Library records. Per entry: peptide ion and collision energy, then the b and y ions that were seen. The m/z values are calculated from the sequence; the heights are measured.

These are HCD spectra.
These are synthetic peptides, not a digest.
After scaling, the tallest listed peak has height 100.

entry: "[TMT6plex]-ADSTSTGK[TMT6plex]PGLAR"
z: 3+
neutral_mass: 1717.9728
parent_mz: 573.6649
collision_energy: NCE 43
data:
  1216.721: 3  # y10
  1115.673: 9  # y9
  1028.641: 4  # y8
  927.594: 7  # y7
  849.415: 10  # b7
  792.394: 6  # b6
  772.938: 19  # b12++
  737.419: 14  # b11++
  709.894: 14  # y12++
  691.346: 12  # b5
  680.877: 25  # b10++
  652.380: 43  # y11++
  608.864: 8  # y10++
  603.840: 55  # b8++
  558.340: 7  # y9++
  514.824: 6  # y8++
  513.314: 64  # y5
  503.266: 21  # b3
  464.301: 7  # y7++
  435.790: 4  # y6++
  416.234: 66  # b2
  359.240: 5  # y3
  301.207: 20  # b1
  246.156: 9  # y2
  175.119: 100  # y1

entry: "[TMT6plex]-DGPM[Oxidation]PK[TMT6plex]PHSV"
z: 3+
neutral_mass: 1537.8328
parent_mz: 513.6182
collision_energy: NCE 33
data:
  893.541: 6  # y6
  796.488: 1  # y5
  667.868: 4  # b8++
  646.307: 9  # b4
  599.339: 2  # b7++
  597.829: 3  # y9++
  550.812: 100  # b6++
  499.271: 1  # b3
  447.274: 9  # y6++
  439.230: 32  # y4
  402.219: 22  # b2
  345.197: 9  # b1
  342.177: 7  # y3
  205.118: 5  # y2

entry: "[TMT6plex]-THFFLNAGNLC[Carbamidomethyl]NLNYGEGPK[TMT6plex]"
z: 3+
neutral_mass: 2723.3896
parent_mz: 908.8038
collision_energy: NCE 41
data:
  1231.642: 28  # b9
  1117.599: 10  # b8
  993.520: 31  # y7
  989.541: 27  # b6
  879.477: 41  # y6
  875.498: 42  # b5
  762.414: 58  # b4
  716.414: 90  # y5
  672.867: 30  # b10++
  659.393: 12  # y4
  616.325: 44  # b9++
  615.345: 85  # b3
  559.303: 39  # b8++
  530.792: 29  # b7++
  530.350: 100  # y3
  495.274: 41  # b6++
  473.328: 67  # y2
  468.277: 69  # b2
  438.252: 36  # b5++
  381.710: 66  # b4++
  376.276: 60  # y1
  331.218: 32  # b1
  308.176: 33  # b3++

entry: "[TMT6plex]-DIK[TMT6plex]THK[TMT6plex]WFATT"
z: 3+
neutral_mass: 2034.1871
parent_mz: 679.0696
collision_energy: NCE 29
data:
  1119.615: 11  # y7
  982.556: 29  # y6
  908.048: 13  # b9++
  872.529: 21  # b8++
  846.006: 47  # y10++
  789.464: 21  # y9++
  705.955: 39  # b6++
  560.311: 8  # y7++
  527.326: 50  # b5++
  458.797: 29  # b4++
  458.281: 18  # b2
  408.273: 32  # b3++
  345.197: 100  # b1
  221.113: 13  # y2
  120.066: 18  # y1

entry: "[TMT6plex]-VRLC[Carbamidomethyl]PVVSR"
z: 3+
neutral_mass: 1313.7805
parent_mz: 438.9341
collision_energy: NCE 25
data:
  954.576: 3  # b6
  830.455: 8  # y7
  717.371: 8  # y6
  598.424: 10  # b3
  570.842: 70  # b8++
  557.341: 100  # y5
  527.326: 75  # b7++
  493.782: 4  # y8++
  477.791: 44  # b6++
  460.288: 13  # y4
  379.731: 27  # b4++
  361.219: 26  # y3
  359.189: 5  # y6++
  329.239: 4  # b1
  299.716: 10  # b3++
  279.174: 36  # y5++
  262.151: 7  # y2
  243.174: 20  # b2++
  175.119: 50  # y1

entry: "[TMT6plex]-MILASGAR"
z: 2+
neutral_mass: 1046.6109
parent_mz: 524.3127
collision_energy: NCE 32
data:
  873.507: 49  # b7
  802.469: 53  # b6
  745.448: 39  # b5
  687.415: 65  # y7
  658.416: 54  # b4
  587.379: 51  # b3
  574.331: 43  # y6
  461.247: 20  # y5
  390.210: 11  # y4
  361.211: 60  # b1
  303.178: 8  # y3
  175.119: 100  # y1

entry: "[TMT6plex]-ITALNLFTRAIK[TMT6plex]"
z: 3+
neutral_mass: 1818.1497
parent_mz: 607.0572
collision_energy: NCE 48
data:
  1476.910: 1  # y11
  1304.825: 6  # y9
  1259.767: 2  # b9
  1191.741: 4  # y8
  1103.666: 2  # b8
  1077.698: 3  # y7
  1002.619: 3  # b7
  964.614: 4  # y6
  855.550: 14  # b6
  817.546: 3  # y5
  742.466: 74  # b5
  738.959: 14  # y11++
  716.498: 2  # y4
  688.435: 5  # y10++
  665.906: 2  # b10++
  652.916: 4  # y9++
  630.387: 6  # b9++
  628.423: 54  # b4
  596.374: 2  # y8++
  560.397: 45  # y3
  539.353: 4  # y7++
  515.339: 90  # b3
  489.360: 40  # y2
  482.811: 4  # y6++
  444.302: 48  # b2
  409.276: 5  # y5++
  376.276: 100  # y1
  358.753: 5  # y4++
  343.254: 66  # b1

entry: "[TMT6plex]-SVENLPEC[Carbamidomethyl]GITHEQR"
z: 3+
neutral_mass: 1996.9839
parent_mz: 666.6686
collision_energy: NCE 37
data:
  1226.558: 23  # y10
  1215.588: 3  # b9
  1129.505: 11  # y9
  1000.463: 21  # y8
  998.536: 4  # b7
  840.432: 20  # y7
  783.411: 5  # y6
  772.440: 42  # b5
  670.327: 28  # y5
  659.356: 100  # b4
  613.783: 10  # y10++
  569.279: 12  # y4
  565.256: 2  # y9++
  545.313: 35  # b3
  500.735: 6  # y8++
  432.220: 7  # y3
  420.720: 2  # y7++
  416.271: 15  # b2
  335.667: 5  # y5++
  317.202: 6  # b1
  303.178: 16  # y2
  285.143: 5  # y4++
  175.119: 7  # y1

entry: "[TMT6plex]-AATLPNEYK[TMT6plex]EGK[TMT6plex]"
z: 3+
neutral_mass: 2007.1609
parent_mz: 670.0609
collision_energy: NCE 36
data:
  1422.799: 11  # y8
  1325.747: 1  # y7
  1089.578: 2  # b8
  1082.661: 4  # y5
  926.514: 100  # b7
  919.598: 6  # y4
  854.488: 14  # y11++
  818.969: 10  # y10++
  816.953: 2  # b11++
  797.472: 4  # b6
  788.443: 10  # b10++
  768.445: 12  # y9++
  723.922: 9  # b9++
  711.903: 55  # y8++
  663.377: 3  # y7++
  606.355: 5  # y6++
  586.376: 39  # b4
  562.340: 16  # y3
  541.834: 20  # y5++
  473.292: 33  # b3
  460.302: 6  # y4++
  433.297: 21  # y2
  376.276: 5  # y1
  372.244: 17  # b2
  301.207: 19  # b1

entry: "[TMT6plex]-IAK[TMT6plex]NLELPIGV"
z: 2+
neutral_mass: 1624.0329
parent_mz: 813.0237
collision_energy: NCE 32
data:
  1282.793: 6  # y10
  1240.803: 23  # b7
  1211.756: 1  # y9
  1127.719: 18  # b6
  998.676: 3  # b5
  885.592: 2  # b4
  771.549: 1  # b3
  754.484: 18  # b10++
  725.974: 45  # b9++
  669.431: 28  # b8++
  620.905: 100  # b7++
  564.363: 65  # b6++
  499.842: 6  # b5++
  498.329: 5  # y5
  414.291: 2  # b2
  385.245: 33  # y4
  343.254: 11  # b1
  288.192: 3  # y3

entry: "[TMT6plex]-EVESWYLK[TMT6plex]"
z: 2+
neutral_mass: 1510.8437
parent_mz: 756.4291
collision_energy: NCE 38
data:
  1153.646: 12  # y7
  1136.583: 11  # b7
  1054.577: 12  # y6
  1023.498: 26  # b6
  925.534: 20  # y5
  860.435: 29  # b5
  838.502: 14  # y4
  674.356: 46  # b4
  652.423: 41  # y3
  587.324: 52  # b3
  489.360: 48  # y2
  458.281: 39  # b2
  376.276: 87  # y1
  359.213: 100  # b1

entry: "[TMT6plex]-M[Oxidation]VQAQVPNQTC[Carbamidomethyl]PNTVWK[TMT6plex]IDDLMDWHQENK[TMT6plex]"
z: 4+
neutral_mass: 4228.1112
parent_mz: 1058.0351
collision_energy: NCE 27
data:
  1664.318: 7  # y23++
  1494.741: 7  # y20++
  1364.202: 29  # y18++
  1247.274: 9  # b27+++
  1158.596: 12  # y14++
  1109.881: 50  # y23+++
  1070.558: 7  # y6
  1039.516: 10  # y21+++
  996.830: 17  # y20+++
  963.147: 16  # y19+++
  909.804: 16  # y18+++
  902.497: 100  # b6
  884.479: 16  # y5
  803.428: 33  # b5
  772.872: 10  # y10++
  747.420: 22  # y4
  715.358: 14  # y9++
  658.816: 7  # y8++
  619.361: 17  # y3
  604.333: 5  # b3
  593.296: 12  # y7++
  535.783: 47  # y6++
  490.319: 9  # y2
  476.274: 5  # b2
  442.743: 21  # y5++
  376.276: 7  # y1

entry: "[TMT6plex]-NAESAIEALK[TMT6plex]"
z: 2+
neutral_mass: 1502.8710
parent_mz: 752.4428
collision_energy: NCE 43
data:
  1160.672: 6  # y9
  1128.610: 8  # b9
  1089.635: 7  # y8
  1015.526: 26  # b8
  960.593: 13  # y7
  944.489: 49  # b7
  873.561: 9  # y6
  815.446: 37  # b6
  802.524: 15  # y5
  702.362: 82  # b5
  689.440: 34  # y4
  631.325: 60  # b4
  560.397: 54  # y3
  544.293: 70  # b3
  489.360: 42  # y2
  415.250: 50  # b2
  376.276: 100  # y1
  344.213: 89  # b1